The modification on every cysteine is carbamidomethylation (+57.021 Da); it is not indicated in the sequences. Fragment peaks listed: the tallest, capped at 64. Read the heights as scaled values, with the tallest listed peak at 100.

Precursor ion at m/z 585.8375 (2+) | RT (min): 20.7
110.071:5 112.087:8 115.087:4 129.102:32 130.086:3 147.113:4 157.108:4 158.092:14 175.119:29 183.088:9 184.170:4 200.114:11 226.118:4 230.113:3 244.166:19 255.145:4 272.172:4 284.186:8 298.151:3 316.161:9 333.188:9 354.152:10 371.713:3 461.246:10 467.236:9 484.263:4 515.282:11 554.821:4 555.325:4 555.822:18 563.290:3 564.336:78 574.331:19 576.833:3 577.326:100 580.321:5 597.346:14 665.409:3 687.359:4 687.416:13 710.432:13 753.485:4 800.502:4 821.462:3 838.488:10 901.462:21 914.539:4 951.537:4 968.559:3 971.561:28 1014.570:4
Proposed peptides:
1. [+43.0058]-RGNLLLQGTR (90%)
Modifications: carbamylation on the N-terminus
Measured neutral mass: 1169.660 Da
Peak assignments:
112.09,imm(R-NH3)
157.11,y(1)-H2O
158.09,y(1)-NH3
175.12,y(1)
200.11,b(1)
316.16,y(3)-NH3
333.19,y(3)
354.15,b(3)-NH3
461.25,y(4)
467.24,b(4)-NH3
484.26,b(4)
574.33,y(5)
576.83,precursor-H2O 2+
577.33,precursor-NH3 2+
580.32,b(5)-NH3
597.35,b(5)
687.42,y(6)
710.43,b(6)
800.50,y(7)
821.46,b(7)-NH3
838.49,b(7)
914.54,y(8)
971.56,y(9)

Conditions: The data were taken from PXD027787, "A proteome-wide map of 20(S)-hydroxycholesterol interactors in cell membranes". Sample from Mus musculus. The sample: strain: NIH3T3; material: cell lysate; extract: biotinylated 20(S)-hydroxycholesterol probe pulldown. Digestion of the proteins employed trypsin. Method used for fragmentation: HCD.